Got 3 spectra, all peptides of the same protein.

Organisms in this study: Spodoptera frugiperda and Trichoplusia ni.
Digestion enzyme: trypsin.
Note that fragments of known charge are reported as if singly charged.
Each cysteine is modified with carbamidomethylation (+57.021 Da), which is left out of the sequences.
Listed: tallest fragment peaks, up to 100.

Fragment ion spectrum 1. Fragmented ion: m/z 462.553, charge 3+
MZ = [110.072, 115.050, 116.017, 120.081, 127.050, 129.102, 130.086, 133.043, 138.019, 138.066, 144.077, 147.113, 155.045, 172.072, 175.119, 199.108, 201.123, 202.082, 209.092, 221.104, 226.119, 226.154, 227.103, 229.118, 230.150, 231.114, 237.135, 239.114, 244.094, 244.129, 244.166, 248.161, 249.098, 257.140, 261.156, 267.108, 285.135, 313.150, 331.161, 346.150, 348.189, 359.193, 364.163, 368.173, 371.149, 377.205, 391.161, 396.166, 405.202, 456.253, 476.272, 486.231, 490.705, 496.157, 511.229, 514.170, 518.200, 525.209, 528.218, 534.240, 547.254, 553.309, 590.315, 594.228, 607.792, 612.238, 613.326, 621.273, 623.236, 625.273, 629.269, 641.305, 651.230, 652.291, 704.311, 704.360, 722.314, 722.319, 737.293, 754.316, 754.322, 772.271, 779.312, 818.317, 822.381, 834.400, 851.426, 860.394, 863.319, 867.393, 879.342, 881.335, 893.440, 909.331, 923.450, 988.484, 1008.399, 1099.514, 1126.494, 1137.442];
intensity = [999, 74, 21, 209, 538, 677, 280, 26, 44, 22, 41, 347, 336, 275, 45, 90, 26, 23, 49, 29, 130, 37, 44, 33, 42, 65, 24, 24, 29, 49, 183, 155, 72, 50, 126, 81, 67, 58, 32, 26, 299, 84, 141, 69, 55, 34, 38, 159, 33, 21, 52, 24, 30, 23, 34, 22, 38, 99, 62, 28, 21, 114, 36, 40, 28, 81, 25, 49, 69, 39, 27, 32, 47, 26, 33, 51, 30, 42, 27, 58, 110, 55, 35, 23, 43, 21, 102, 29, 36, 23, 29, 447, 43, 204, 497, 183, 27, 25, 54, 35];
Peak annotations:
110.072,imm. H
120.081,imm. F
129.102,y1-H2O
130.086,y1-NH3
144.077,a2
147.113,y1
155.045,b2-NH3
172.072,b2
244.129,y2-NH3
261.156,y2
331.161,y3-NH3
346.150,PEH-H2O internal
348.189,y3
364.163,PEH internal
391.161,FNE internal
486.231,y8-NH3^2+
511.229,PEHF internal
518.200,b5-NH3
528.218,EHFN internal
590.315,y5
607.792,y10^2+
625.273,PEHFN internal
704.360,y6
754.316,PEHFNE internal
779.312,b7-NH3
834.400,y7-NH3
851.426,y7
988.484,y8
1099.514,y9-H2O
Rank 1: GNPEHFNEISNK
Chance of being right: 99%

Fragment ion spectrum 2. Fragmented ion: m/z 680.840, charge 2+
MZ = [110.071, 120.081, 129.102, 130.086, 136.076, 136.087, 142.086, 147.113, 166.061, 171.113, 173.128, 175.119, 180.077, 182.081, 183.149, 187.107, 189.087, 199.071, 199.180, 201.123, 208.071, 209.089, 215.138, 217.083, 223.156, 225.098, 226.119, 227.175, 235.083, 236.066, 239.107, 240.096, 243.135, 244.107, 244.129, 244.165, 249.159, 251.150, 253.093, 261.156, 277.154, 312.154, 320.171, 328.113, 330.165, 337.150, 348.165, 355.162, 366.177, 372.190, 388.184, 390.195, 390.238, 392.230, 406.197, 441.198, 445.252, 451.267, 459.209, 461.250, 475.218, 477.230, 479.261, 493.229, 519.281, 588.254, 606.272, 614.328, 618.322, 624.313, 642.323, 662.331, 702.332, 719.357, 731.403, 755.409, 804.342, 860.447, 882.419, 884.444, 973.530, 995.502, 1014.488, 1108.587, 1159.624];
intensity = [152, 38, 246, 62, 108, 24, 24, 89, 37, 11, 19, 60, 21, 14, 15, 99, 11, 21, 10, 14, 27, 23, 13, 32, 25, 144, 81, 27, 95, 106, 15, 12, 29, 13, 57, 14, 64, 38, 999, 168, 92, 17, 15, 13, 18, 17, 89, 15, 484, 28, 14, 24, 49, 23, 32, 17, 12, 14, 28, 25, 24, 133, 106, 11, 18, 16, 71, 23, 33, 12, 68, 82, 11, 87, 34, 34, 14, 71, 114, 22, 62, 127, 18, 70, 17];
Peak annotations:
110.071,imm. H
129.102,y1-H2O
130.086,y1-NH3
136.076,imm. Y
147.113,y1
189.087,ES-CO internal
199.071,ES-H2O internal
199.180,LL-CO internal
215.138,LE-CO internal
217.083,ES internal
223.156,HL-CO internal
225.098,a2
227.175,LL internal
235.083,b2-H2O
243.135,LE internal
244.129,y2-NH3
249.159,LY-CO internal
251.150,HL internal
253.093,b2
261.156,y2
277.154,LY internal
312.154,LES-H2O internal
330.165,LES internal
348.165,b3-H2O
366.177,b3
372.190,y3-H2O
388.184,YLE-H2O internal
390.195,y3
390.238,LLY internal
406.197,YLE internal
451.267,a4
459.209,LESE internal
461.250,b4-H2O
477.230,y4
479.261,b4
493.229,YLES internal
519.281,LYLE internal
606.272,y5
614.328,a5
624.313,b5-H2O
642.323,b5
702.332,y6-NH3
719.357,y6
755.409,b6
882.419,y7
884.444,b7
995.502,y8
1108.587,y9
Rank 1: DHLLYLESENK
Chance of being right: 99%

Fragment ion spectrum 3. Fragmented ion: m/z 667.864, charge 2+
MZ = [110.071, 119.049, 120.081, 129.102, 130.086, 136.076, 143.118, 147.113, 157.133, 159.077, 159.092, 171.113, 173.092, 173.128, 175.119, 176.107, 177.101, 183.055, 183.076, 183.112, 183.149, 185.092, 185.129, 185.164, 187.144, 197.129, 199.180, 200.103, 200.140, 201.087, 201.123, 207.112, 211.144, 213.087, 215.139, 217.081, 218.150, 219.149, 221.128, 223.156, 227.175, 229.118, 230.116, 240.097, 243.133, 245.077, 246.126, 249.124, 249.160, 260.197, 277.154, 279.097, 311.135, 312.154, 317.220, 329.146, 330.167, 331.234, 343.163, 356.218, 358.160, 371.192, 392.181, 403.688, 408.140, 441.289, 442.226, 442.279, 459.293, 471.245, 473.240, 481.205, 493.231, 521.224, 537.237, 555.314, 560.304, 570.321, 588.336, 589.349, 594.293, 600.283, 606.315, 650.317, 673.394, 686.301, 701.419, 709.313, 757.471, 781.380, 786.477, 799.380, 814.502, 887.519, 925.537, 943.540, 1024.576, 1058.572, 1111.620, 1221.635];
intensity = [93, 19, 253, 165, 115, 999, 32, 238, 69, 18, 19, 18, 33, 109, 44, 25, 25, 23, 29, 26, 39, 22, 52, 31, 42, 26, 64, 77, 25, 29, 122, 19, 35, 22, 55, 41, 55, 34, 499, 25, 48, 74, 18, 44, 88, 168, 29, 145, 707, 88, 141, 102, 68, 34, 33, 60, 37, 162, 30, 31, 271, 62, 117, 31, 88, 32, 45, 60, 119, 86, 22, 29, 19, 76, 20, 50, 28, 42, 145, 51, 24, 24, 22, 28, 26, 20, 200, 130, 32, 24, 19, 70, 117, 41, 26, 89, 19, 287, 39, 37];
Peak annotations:
129.102,y1-H2O
130.086,y1-NH3
136.076,imm. Y
147.113,y1
157.133,AL-CO internal
185.129,AL internal
199.180,LI-CO internal
200.103,QA internal
215.139,EL-CO internal
217.081,DE-CO internal
227.175,LI internal
243.133,EL internal
245.077,DE internal
249.160,a2
260.197,y2
277.154,b2
279.097,YD internal
311.135,EQA-H2O internal
329.146,EQA internal
331.234,y3
356.218,ELI internal
358.160,DEL internal
371.192,IEQ internal
392.181,b3
408.140,YDE internal
442.226,IEQA internal
459.293,y4
471.245,DELI internal
493.231,a4
521.224,b4
570.321,y5-H2O
588.336,y5
701.419,y6
814.502,y7
925.537,y8-H2O
943.540,y8
1058.572,y9
1221.635,y10
Rank 1: LYDELIEQALK
Chance of being right: 99%

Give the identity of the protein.
ADP-dependent glucokinase (LOC118267510, A0A2H1VZG5, Spodoptera frugiperda).

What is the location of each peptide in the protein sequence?
DHLLYLESENK (38-48), GNPEHFNEISNK (83-94), LYDELIEQALK (120-130).

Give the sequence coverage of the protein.
7%, that is 34 of 490 residues.